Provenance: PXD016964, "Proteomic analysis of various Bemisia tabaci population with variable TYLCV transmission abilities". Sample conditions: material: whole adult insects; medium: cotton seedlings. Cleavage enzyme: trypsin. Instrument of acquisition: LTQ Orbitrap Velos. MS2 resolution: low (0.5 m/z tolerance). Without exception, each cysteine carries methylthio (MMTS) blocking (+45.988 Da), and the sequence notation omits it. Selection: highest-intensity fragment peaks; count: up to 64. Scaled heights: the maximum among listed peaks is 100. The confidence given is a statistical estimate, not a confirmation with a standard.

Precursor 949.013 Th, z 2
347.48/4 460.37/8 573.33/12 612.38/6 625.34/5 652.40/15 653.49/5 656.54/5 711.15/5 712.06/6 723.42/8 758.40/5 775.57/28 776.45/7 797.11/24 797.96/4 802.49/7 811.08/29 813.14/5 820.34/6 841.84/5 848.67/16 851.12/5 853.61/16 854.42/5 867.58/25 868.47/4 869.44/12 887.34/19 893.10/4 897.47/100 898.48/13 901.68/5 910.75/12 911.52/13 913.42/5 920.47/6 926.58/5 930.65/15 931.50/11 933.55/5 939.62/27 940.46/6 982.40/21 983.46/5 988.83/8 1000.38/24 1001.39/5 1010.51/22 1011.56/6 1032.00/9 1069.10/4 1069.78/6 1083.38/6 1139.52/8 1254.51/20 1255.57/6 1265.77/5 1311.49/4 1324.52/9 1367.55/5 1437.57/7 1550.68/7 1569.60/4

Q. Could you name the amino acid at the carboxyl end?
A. Arginine, symbol R.

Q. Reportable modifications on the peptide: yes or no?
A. Negative.

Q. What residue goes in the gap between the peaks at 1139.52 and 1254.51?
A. Gap 114.99: aspartate (D), residue mass 115.03.

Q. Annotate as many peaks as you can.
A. 573.33 y5, 625.34 b6-H2O, 758.40 b7, 841.84 y15²⁺, 869.44 b8-H2O, 887.34 b8, 897.47 y8, 898.48 y8 iso1, 982.40 b9-H2O, 983.46 b9-H2O iso1, 1000.38 b9, 1001.39 b9 iso1, 1010.51 y9, 1011.56 y9 iso1, 1139.52 y10, 1254.51 y11, 1255.57 y11 iso1, 1324.52 b12, 1367.55 y12, 1437.57 b13, 1550.68 b14, 1569.60 y14

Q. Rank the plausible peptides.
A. TLLSDIDELPNIIIGDR (high)

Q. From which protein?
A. CRAL-TRIO domain-containing protein (BEMITA_LOCUS9751, A0A9P0CE79), residues 24 to 40.